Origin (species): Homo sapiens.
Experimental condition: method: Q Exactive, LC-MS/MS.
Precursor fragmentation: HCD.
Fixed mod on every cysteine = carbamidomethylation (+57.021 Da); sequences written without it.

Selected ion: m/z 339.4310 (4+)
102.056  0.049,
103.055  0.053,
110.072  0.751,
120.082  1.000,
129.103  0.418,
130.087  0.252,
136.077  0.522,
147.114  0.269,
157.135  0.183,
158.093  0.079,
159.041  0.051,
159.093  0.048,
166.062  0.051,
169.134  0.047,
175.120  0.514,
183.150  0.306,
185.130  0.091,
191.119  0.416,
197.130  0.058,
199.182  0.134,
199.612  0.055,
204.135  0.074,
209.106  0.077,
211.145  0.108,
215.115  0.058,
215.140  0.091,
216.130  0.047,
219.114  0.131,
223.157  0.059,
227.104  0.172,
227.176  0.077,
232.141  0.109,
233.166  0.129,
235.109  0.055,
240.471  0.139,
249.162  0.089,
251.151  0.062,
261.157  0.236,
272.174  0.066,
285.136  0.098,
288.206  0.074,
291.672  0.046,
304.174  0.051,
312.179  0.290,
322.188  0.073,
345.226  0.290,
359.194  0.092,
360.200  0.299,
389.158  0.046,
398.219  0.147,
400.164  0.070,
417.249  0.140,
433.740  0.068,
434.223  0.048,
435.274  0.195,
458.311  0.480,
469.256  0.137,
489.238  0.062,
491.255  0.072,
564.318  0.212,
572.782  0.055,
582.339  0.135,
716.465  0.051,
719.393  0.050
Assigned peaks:
147.114 → y1+
204.135 → y2+
261.157 → y3+
398.219 → y4+
199.612 → y4++
469.256 → y5+
582.339 → y6+
291.672 → y6++
719.393 → y7+
360.200 → y7++
240.471 → y7+++
433.740 → y8++
491.255 → y9++
572.782 → y10++
211.145 → b2+
489.238 → b4+
129.103 → y1-H2O+
130.087 → y1-NH3+
183.150 → a2+
157.135 → int(LA-CO)
185.130 → int(LA)
209.106 → int(AH)
223.157 → int(HL-CO)
251.151 → int(HL)
285.136 → int(FH)
322.188 → int(HLA)
400.164 → int(DFH)
110.072 → immonium H
120.082 → immonium F
136.077 → immonium Y
Proposed peptide: PLYDFHLAHGGK
ID confidence: 0.99
Could also be: none
Modifications: none
Precursor error: +8.8 ppm
Share of listed intensity explained: 57%
Backbone bonds with an ion: 10 of 11
Species: Homo sapiens
Order not fixed by the main ion series: P1-L2